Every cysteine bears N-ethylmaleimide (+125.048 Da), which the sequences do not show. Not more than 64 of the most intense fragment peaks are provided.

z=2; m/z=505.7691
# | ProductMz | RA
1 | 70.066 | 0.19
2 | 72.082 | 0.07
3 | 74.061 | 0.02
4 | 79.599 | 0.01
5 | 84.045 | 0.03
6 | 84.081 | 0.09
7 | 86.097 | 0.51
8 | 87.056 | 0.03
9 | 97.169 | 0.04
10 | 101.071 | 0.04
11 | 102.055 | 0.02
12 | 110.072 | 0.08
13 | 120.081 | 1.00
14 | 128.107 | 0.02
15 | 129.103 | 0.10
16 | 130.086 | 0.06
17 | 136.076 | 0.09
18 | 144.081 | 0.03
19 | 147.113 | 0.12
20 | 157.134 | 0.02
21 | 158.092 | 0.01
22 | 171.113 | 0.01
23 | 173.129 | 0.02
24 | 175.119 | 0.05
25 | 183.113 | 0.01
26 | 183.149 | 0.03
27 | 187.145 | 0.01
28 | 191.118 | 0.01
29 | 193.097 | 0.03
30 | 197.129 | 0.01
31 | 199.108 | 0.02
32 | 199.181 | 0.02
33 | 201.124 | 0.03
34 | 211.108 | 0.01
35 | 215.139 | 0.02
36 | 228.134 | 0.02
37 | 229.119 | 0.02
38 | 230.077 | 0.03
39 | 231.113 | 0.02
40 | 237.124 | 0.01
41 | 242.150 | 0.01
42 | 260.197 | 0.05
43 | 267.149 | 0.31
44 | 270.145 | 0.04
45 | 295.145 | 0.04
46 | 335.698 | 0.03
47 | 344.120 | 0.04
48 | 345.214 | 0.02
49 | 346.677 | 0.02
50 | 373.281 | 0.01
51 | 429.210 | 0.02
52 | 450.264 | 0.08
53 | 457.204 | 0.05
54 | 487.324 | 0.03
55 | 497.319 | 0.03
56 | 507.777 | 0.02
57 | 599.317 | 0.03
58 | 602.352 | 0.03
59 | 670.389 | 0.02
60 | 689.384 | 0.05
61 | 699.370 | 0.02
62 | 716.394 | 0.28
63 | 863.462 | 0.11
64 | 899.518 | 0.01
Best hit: FFNDNILK
ID confidence: firm, 99%
Other possibilities: n/a
Modifications: none
Chemical formula: C48H71N11O13
Calculated monoisotopic mass: 1009.5233 Da
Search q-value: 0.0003
Organism: Drosophila melanogaster
Precursor neutral mass: 1009.524 Da
Order not fixed by the main ion series: none
Ion assignments:
ion	m/z
immonium K-NH3	84.08
immonium L/I	86.10
immonium N	87.06
immonium F	120.08
y1-H2O	129.10
y1-NH3	130.09
y1	147.11
NI internal	228.13
ND internal	230.08
y2	260.20
a2	267.15
b2	295.15
NDN internal	344.12
y3	373.28
NDNI internal	457.20
y4	487.32
y5	602.35
y6-NH3	699.37
y6	716.39
y7	863.46

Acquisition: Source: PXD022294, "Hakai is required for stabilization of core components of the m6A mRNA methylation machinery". Biological source: Drosophila melanogaster. Experimental condition: strain: S2R+; material: cells; genotype: control knockdown (lacZ dsRNA). Digestion was done with trypsin. The instrument in this experiment was Q Exactive Plus; ions were fragmented by HCD.